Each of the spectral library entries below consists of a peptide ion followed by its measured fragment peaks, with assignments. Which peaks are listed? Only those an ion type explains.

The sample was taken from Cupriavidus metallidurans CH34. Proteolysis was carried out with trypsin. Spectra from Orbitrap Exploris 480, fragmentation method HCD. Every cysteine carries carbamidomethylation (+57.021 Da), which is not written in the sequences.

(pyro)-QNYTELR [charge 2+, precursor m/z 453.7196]
101.0710 9 imm Q
102.0547 15 imm E
112.0870 7 imm R-NH3
136.0755 100 imm Y
158.0926 17 y1-NH3
175.1187 59 y1
209.0566 6 b2-NH3
226.0823 7 b2
271.1763 7 y2-NH3
288.2029 31 y2
399.2364 7 y3-H2O
417.2461 24 y3
518.2961 21 y4
681.3558 10 y5
ID confidence: very strong

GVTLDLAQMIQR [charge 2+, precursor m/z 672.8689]
157.0970 33 b2
157.1340 12 internal-LA-CO
173.1283 24 internal-VT-CO
175.1191 36 y1
183.1131 12 internal-VT-H2O
185.1272 12 internal-LA
187.1434 54 internal-TL-CO
197.1286 10 internal-TL-H2O
200.1028 7 internal-AQ
201.1230 23 internal-VT
215.1393 27 internal-TL
229.1184 14 internal-LD
240.1338 40 b3-H2O
242.1517 9 internal-IQ
258.1449 44 b3
303.1794 12 y2
330.1660 31 internal-TLD
353.2162 11 b4-H2O
371.2285 24 b4
416.2605 16 y3
547.2988 28 y4
658.3337 11 y5-NH3
675.3597 35 y5
746.3964 77 y6
859.4844 59 y7
974.5056 100 y8
1087.5963 20 y9
1188.6345 21 y10
ID confidence: very strong

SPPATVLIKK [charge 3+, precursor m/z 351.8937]
129.1022 100 y1-H2O
130.0862 18 y1-NH3
147.1125 20 y1
157.0969 97 a2
185.0919 26 b2
252.1348 10 internal-PAT-H2O
270.1442 17 internal-PAT
275.2075 29 y2
369.2153 21 internal-PATV
388.2900 16 y3
501.3749 25 y4
701.4925 22 y6
772.5223 18 y7
ID confidence: very strong

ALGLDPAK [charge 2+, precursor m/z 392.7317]
84.0808 69 imm K-NH3
86.0965 100 imm L/I
101.1074 5 imm K
129.1021 69 y1-H2O
130.0863 15 y1-NH3
147.1126 30 y1
157.1333 89 a2
185.1276 14 b2
200.1399 4 y2-H2O
218.1501 7 y2
242.1503 4 b3
286.1397 6 internal-GLD
298.1789 5 y3-NH3
315.2023 64 y3
399.2245 7 internal-LGLD
430.2283 10 y4
600.3346 51 y6
ID confidence: very strong

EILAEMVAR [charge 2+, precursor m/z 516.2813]
112.0871 1 imm R-NH3
157.1333 11 internal-LA-CO
158.0929 3 y1-NH3
173.0920 2 internal-AE-CO
175.1187 21 y1
185.1285 12 internal-LA
201.0869 9 internal-AE
215.1387 100 a2
225.1230 9 b2-H2O
229.1299 7 y2-NH3
243.1334 26 b2
246.1557 10 y2
261.0911 4 internal-EM
314.1711 7 internal-LAE
328.1981 4 y3-NH3
332.1276 6 internal-AEM
338.2073 16 b3-H2O
345.2242 7 y3
356.2173 4 b3
409.2443 3 b4-H2O
431.1951 2 internal-AEMV
445.2086 3 internal-LAEM
459.2371 1 y4-NH3
476.2644 37 y4
538.2845 1 b5-H2O
587.2985 5 y5-H2O
605.3071 51 y5
658.3305 2 y6-H2O
676.3442 83 y6
789.4277 81 y7
ID confidence: very strong